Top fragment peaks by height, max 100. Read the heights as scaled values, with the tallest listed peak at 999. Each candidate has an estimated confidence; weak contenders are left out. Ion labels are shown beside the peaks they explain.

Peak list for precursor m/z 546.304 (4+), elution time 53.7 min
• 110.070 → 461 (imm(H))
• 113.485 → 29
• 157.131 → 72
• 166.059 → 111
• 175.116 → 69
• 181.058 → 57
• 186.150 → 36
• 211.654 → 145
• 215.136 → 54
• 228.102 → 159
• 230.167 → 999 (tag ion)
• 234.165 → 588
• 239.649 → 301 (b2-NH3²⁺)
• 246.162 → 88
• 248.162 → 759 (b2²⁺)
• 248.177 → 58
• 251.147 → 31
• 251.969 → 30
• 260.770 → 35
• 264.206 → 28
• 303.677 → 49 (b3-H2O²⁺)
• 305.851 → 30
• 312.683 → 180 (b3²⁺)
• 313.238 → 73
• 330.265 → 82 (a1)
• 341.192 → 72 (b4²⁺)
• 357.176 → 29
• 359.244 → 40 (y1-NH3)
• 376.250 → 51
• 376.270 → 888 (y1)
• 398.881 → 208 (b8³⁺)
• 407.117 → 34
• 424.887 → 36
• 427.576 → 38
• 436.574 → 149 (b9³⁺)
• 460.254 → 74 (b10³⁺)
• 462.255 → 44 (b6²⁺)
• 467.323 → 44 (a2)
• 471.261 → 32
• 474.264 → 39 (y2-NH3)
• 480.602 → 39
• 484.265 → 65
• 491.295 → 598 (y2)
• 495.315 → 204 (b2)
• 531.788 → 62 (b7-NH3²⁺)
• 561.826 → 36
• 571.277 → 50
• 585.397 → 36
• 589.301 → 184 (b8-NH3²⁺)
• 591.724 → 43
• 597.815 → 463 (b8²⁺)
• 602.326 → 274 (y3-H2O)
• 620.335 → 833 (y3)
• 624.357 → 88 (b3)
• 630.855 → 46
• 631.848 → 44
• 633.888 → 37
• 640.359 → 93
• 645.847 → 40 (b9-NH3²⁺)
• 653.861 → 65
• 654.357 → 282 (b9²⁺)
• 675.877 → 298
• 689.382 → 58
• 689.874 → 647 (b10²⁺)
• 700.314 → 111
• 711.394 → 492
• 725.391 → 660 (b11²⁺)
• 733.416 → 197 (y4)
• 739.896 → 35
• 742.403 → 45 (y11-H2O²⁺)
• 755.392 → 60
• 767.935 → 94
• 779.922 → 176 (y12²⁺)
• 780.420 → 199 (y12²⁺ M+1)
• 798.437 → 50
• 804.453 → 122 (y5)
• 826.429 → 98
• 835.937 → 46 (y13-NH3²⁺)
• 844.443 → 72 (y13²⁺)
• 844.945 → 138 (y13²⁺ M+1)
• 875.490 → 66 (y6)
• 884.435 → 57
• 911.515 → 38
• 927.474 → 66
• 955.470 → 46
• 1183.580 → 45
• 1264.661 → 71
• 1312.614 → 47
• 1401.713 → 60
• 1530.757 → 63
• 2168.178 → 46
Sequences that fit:
  [TMT6plex]-KHEGLERDLAALEDK[TMT6plex] - likely
  K[TMT6plex]HEGLERDLAALEDK[TMT6plex] - unlikely
Localization is not certain.
From protein: Spectrin alpha chain, non-erythrocytic 1 (Sptan1, P16546); Observed mass: 2181.187 Da

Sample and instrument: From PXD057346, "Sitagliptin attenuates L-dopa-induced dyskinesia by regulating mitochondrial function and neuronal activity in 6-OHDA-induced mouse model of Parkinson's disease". Sample organism: Mus musculus. Conditions of this sample: run type: fraction series; material: striatum; mixed conditions: vehicle + L-dopa and sitagliptin + L-dopa; fraction: fraction 09. Proteolysis was carried out with trypsin. Instrument = Orbitrap Exploris 240; fragmentation = HCD.